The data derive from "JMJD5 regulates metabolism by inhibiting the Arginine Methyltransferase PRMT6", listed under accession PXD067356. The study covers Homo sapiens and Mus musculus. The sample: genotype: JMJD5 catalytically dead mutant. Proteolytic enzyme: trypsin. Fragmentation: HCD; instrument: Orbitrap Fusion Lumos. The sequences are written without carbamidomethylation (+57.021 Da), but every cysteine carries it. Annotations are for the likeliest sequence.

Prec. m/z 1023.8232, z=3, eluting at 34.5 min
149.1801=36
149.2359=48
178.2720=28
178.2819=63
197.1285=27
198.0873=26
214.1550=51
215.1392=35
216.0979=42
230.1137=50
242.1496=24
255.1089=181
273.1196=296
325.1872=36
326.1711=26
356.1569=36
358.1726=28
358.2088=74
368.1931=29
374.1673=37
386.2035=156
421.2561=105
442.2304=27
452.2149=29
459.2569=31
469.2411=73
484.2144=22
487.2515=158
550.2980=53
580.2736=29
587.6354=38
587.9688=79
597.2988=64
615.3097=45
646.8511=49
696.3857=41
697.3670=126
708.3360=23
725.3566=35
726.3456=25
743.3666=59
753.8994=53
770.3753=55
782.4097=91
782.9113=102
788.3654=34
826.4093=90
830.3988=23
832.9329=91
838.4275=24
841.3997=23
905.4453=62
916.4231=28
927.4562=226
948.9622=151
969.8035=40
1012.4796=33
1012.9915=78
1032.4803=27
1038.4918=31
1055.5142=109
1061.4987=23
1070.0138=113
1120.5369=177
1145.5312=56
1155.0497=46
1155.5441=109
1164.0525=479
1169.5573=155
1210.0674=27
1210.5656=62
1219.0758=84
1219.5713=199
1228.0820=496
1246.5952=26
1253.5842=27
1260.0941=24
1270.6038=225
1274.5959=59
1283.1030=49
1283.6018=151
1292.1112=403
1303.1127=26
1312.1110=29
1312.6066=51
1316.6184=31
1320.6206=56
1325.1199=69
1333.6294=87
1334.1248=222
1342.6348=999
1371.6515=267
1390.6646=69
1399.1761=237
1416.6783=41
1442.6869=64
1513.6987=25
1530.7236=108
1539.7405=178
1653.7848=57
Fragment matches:
- 421.2561: y3
- 550.2980: y4
- 697.3670: y5
- 826.4093: y6
- 927.4562: y7
- 1055.5142: y8
- 1169.5573: y9
- 1270.6038: y10
- 1371.6515: y11
- 1442.6869: y12
- 1539.7405: y13
- 770.3753: y13^2
- 1653.7848: y14
- 905.4453: y15^2
- 948.9622: y16^2
- 1012.9915: y17^2
- 1070.0138: y18^2
- 1120.5369: y19^2
- 1164.0525: y20^2
- 1228.0820: y21^2
- 1292.1112: y22^2
- 1342.6348: y23^2
- 1399.1761: y24^2
- 273.1196: b3
- 386.2035: b4
- 487.2515: b5
- 615.3097: b6
- 743.3666: b7
- 830.3988: b8
- 1416.6783: b13
- 1530.7236: b14
- 1325.1199: b24^2
- 1038.4918: y8-NH3
- 1253.5842: y10-NH3
- 1061.4987: y18-NH3^2
- 1155.0497: y20-H2O^2
- 1219.0758: y21-H2O^2
- 1219.5713: y21-NH3^2
- 1283.1030: y22-H2O^2
- 1283.6018: y22-NH3^2
- 1333.6294: y23-H2O^2
- 1334.1248: y23-NH3^2
- 1390.6646: y24-NH3^2
- 255.1089: b3-H2O
- 368.1931: b4-H2O
- 469.2411: b5-H2O
- 597.2988: b6-H2O
- 725.3566: b7-H2O
- 726.3456: b7-NH3
- 1155.5441: b11-H2O
- 1513.6987: b14-NH3
- 841.3997: b16-NH3^2
- 358.2088: a4
- 459.2569: a5
- 197.1285: int. IT-H2O
- 198.0873: int. SQ-H2O
- 214.1550: int. QI-CO
- 215.1392: int. IT
- 216.0979: int. SQ
- 230.1137: int. TQ
- 242.1496: int. QI
- 358.1726: int. TQQ
Candidate sequences:
1) GSQITQQSTNQSRNPATTNQTEFERVF, 0.99
Elemental formula: C127H201N41O48
Intensity explained: 83%
Cleavages seen: 22 of 26
Residues the ladder does not order: G1-Q3, R25-F27